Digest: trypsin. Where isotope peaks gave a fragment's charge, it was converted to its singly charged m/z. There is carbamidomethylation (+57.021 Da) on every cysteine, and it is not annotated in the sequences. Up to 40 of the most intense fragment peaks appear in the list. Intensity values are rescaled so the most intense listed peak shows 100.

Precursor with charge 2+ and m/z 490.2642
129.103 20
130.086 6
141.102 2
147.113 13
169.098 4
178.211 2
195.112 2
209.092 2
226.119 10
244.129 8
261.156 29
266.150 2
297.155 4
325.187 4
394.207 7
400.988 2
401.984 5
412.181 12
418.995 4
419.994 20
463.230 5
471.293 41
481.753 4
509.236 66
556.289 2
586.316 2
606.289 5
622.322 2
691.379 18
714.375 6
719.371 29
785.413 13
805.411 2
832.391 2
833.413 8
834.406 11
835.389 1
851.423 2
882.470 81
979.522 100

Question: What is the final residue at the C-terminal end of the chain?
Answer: The residue is lysine (K).

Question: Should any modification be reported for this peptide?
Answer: Nope.

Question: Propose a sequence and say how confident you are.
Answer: PPAQDPINK 99%

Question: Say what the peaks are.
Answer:
y1-H2O	129.103
y1-NH3	130.086
int(PA-CO)	141.102
y1	147.113
int(PA)	169.098
b2	195.112
y2-NH3	244.129
y2	261.156
b3	266.150
int(PAQ)	297.155
int(PIN)	325.187
b4	394.207
int(PAQD)	412.181
y4	471.293
precursor-NH3++	481.753
b5	509.236
y5	586.316
b6	606.289
int(PAQDPI)	622.322
a7	691.379
y6	714.375
b7	719.371
y7	785.413
b8	833.413
y8	882.470
precursor	979.522

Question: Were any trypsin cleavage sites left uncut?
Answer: It has none.

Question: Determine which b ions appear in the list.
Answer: b2, b3, b4, b5, b6, b7 and b8.